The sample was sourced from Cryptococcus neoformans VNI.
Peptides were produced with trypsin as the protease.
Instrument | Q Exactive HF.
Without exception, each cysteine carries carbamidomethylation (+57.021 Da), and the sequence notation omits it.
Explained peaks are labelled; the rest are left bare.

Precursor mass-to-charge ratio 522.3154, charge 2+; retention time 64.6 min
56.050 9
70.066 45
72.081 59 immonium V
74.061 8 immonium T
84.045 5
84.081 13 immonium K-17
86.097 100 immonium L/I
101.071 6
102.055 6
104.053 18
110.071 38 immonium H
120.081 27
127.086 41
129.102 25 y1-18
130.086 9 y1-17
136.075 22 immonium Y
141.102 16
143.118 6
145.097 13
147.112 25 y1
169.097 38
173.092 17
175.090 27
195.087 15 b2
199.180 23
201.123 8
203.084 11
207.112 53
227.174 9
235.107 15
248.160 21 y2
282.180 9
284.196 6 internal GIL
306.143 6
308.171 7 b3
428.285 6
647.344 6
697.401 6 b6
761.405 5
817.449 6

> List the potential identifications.
#1 HGILYLVTK | 99%